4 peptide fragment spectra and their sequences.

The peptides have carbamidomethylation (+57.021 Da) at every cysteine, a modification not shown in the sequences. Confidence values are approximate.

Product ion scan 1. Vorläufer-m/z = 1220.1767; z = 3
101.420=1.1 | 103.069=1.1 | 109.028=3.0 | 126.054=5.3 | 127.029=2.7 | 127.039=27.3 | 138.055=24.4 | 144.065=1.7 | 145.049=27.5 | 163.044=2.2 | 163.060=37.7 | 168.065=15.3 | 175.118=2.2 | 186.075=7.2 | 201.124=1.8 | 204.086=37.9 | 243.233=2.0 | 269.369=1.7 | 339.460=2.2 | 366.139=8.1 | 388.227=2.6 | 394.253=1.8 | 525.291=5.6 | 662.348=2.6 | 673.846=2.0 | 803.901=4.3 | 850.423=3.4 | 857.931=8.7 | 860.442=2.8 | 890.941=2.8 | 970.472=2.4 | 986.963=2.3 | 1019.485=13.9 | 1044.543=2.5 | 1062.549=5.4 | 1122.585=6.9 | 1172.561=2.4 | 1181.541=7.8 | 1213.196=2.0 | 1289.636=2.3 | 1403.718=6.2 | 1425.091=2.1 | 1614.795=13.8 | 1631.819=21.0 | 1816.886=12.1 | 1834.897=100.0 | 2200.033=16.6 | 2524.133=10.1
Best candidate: DLGPTLAN[Glycan:HexNAc2Hex10]STHHNVR
ID confidence: very likely
Mass error: +1.0 ppm
Assigned peaks: 1834.90 Y1+; 204.09 HexNAc; 138.06 HexNAc fragment; 1631.82 Y0+; 2200.03 Y3+; 168.07 HexNAc-2H2O; 1019.49 Y2++; 2524.13 Y5+; 366.14 HexHexNAc; 1181.54 Y4++; 186.08 HexNAc-H2O; 1403.72 y13+; 525.29 y4+; 850.42 y7+; 388.23 y3+; 662.35 y5+; 970.47 b10+; 175.12 y1+; 673.85 y12++; 201.12 a2+; 144.07 HexNAc fragment

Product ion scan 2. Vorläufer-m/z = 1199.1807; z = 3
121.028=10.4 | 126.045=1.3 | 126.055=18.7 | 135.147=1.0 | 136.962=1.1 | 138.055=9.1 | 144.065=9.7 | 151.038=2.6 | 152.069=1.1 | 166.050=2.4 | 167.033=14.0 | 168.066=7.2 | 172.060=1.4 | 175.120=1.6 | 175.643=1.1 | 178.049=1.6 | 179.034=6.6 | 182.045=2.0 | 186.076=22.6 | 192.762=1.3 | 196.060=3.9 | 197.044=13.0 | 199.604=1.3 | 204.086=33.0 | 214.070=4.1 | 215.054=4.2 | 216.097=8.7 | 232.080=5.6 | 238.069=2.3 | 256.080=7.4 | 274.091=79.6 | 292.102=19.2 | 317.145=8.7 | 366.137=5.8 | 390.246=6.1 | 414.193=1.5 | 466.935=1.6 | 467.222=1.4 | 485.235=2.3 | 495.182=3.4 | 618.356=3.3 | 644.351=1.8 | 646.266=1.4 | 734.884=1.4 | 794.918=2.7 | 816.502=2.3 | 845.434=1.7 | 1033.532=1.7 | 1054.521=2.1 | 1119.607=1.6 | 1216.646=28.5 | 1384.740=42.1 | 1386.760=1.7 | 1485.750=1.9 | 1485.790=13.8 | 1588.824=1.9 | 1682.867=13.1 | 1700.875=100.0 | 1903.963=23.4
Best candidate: SQTPAPSSEVVLDSKR with O-linked sugar of composition HexNAc2Hex2NeuAc4 (+1894.646 Da); the site is not settled
ID confidence: very likely
Assigned peaks: 1700.88 Y0+; 274.09 NeuAc-H2O; 1384.74 y13+; 204.09 HexNAc; 1216.65 y11+; 1903.96 Y1+; 186.08 HexNAc-H2O; 292.10 NeuAc; 1485.79 y14+; 144.07 HexNAc fragment; 138.06 HexNAc fragment; 216.10 b2+; 317.15 b3+; 168.07 HexNAc-2H2O; 390.25 y3+; 366.14 HexHexNAc; 618.36 y5+; 485.24 b5+; 644.35 y12++; 1119.61 y10+; 175.12 y1+; 467.22 b5-H2O+; 734.88 y14-NH3++

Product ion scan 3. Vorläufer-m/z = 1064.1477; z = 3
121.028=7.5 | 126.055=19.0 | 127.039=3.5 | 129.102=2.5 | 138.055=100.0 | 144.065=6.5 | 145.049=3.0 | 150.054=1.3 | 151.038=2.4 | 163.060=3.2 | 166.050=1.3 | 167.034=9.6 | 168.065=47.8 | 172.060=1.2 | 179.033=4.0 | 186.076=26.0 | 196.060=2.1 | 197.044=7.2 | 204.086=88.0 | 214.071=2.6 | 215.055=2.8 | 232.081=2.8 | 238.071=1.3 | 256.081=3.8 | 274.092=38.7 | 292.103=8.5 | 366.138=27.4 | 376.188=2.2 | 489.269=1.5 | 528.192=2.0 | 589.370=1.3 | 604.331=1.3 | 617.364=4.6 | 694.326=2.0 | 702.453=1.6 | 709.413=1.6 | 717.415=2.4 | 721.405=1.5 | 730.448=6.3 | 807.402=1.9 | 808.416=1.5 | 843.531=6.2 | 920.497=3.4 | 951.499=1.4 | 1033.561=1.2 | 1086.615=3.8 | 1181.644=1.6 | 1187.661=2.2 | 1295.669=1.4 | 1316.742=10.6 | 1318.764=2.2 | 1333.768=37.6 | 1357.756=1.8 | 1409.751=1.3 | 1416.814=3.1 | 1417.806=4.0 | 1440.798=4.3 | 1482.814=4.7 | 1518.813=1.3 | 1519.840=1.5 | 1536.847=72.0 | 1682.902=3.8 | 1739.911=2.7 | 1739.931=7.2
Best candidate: KLDFIILN[Glycan:HexNAc3Hex5Fuc1NeuAc1]ETK
ID confidence: very likely
Mass error: +0.1 ppm
Assigned peaks: 138.06 HexNAc fragment; 204.09 HexNAc; 1536.85 Y1+; 168.07 HexNAc-2H2O; 274.09 NeuAc-H2O; 1333.77 Y0+; 366.14 HexHexNAc; 186.08 HexNAc-H2O; 292.10 NeuAc; 1739.93 Y2+; 144.07 HexNAc fragment; 730.45 b6+; 843.53 b7+; 617.36 b5+; 1086.62 b9+; 1682.90 Y1+Fuc+; 129.10 y1-H2O+; 717.42 y6+; 1187.66 b10+; 376.19 int LDF; 528.19 Hex2HexNAc; 702.45 a6+; 489.27 int LDFI; 951.50 Y3++; 589.37 a5+; 604.33 y5+

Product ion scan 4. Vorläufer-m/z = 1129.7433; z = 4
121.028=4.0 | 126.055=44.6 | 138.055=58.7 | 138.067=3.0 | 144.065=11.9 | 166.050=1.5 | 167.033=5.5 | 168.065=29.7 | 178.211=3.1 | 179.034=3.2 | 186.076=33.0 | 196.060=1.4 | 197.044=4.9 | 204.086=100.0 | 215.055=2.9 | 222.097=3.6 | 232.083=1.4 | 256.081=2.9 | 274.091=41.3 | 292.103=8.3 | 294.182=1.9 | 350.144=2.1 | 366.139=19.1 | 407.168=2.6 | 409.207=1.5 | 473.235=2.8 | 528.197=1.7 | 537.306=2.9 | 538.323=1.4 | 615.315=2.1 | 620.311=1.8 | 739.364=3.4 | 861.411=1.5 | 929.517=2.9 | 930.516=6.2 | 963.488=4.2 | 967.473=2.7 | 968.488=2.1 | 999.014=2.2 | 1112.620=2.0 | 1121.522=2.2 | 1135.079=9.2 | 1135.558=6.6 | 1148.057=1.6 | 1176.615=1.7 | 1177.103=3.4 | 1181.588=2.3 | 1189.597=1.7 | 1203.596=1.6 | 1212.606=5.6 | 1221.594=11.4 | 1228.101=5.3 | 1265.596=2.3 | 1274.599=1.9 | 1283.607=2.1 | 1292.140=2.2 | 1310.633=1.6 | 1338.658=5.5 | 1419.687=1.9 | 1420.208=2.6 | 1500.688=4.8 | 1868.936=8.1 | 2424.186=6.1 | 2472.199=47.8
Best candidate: KQDTPQYN[Glycan:HexNAc5Hex4NeuAc2]LTIEVSDKDFK picked at isotope +1
ID confidence: very likely
Assigned peaks: 204.09 HexNAc; 138.06 HexNAc fragment; 2472.20 Y1+; 274.09 NeuAc-H2O; 186.08 HexNAc-H2O; 168.07 HexNAc-2H2O; 366.14 HexHexNAc; 144.07 HexNAc fragment; 1135.08 Y0++; 292.10 NeuAc; 739.36 y6+; 537.31 y4+; 473.24 b4+; 967.47 y8+; 294.18 y2+; 1189.60 b10+; 528.20 Hex2HexNAc; 861.41 b7+; 409.21 y3+

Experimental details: The peptides come from proteins digested with trypsin. Analysis was carried out on Orbitrap Fusion Lumos.